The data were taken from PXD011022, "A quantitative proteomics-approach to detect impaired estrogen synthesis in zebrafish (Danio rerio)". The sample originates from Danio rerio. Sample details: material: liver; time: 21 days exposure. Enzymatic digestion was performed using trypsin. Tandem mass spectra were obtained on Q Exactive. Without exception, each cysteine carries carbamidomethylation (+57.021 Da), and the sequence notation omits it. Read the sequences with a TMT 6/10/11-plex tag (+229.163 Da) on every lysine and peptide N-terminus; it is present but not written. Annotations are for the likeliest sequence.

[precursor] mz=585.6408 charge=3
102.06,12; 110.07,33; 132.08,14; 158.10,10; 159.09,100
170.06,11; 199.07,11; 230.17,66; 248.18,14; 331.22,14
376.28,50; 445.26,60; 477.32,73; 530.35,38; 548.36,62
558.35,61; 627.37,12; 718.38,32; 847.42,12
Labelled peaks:
| m/z | ion |
|---|---|
| 376.28 | y1 |
| 477.32 | y2 |
| 548.36 | y3 |
| 331.22 | b1 |
| 445.26 | b2 |
| 558.35 | b3 |
| 718.38 | b4 |
| 847.42 | b5 |
| 530.35 | a3 |
| 102.06 | E immonium |
| 159.09 | W immonium |
| 230.17 | cleaved tag |
Peptide call: TNLCESSWATK
P(correct): 0.99
Modifications: only the fixed ones | Chemical formula: C70[13C]8H125N17[15N]2O24S | Matched intensity: 85% | Source protein: Alcohol dehydrogenase 8a (adh8a, Q6P0S5)